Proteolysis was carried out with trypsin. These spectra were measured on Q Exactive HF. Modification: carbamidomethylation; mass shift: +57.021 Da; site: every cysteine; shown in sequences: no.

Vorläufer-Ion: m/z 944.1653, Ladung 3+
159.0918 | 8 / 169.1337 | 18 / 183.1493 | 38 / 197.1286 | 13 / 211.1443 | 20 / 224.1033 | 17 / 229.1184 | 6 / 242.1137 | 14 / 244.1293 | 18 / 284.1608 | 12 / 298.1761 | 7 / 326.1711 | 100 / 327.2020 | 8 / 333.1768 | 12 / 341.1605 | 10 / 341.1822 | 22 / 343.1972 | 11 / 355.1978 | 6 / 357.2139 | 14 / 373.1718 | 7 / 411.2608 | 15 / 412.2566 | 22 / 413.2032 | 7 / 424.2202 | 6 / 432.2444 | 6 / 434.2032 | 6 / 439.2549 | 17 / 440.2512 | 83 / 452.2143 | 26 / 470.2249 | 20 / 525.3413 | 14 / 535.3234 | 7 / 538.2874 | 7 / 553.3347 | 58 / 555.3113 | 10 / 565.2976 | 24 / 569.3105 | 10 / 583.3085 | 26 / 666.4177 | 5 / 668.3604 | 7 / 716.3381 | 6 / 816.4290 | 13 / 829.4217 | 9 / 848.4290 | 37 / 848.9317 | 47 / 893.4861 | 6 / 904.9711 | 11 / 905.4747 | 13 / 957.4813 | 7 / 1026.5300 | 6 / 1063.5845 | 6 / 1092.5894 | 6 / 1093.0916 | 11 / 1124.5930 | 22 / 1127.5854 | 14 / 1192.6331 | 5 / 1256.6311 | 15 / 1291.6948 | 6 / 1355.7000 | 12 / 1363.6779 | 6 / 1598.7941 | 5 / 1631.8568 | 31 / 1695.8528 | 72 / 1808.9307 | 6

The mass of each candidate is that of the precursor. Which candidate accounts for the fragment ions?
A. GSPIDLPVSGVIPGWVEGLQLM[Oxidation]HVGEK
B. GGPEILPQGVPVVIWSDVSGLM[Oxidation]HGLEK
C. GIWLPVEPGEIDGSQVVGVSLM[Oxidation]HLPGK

(A)

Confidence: high
Matched peaks: 326.1711 PID internal, 440.2512 PVSGV internal, 1695.8528 y15, 553.3347 PVSGVI internal, 848.9317 y15^2+ isotope, 848.4290 y15^2+, 1631.8568 y15-CH4SO, 452.2143 b5-H2O, 583.3085 b6, 565.2976 b6-H2O, 412.2566 GLQL internal, 1124.5930 y21^2+, 341.1822 PVSG internal, 470.2249 b5, 244.1293 VSG internal, 224.1033 b3-H2O, 439.2549 PIDL internal, 1256.6311 y11, 1127.5854 y10, 357.2139 SGVI internal, 242.1137 b3, 905.4747 b10-H2O, 816.4290 y15-CH4SO^2+, 333.1768 y3, 1355.7000 y12, 284.1608 PVS internal, 343.1972 VSGV internal, 904.9711 y16^2+, 1093.0916 y21-CH4SO^2+ isotope, 341.1605 PGW internal, 555.3113 a6, 829.4217 y7, 327.2020 a4, 159.0918 imm. W, 298.1761 SPI internal, 413.2032 SPID internal, 957.4813 y8, 1063.5845 y10-CH4SO, 1092.5894 y21-CH4SO^2+, 432.2444 y4, 355.1978 b4, 716.3381 y6, 1808.9307 y16, 1026.5300 y19^2+, 893.4861 y8-CH4SO, 1291.6948 y12-CH4SO, 1598.7941 y14, 1192.6331 y11-CH4SO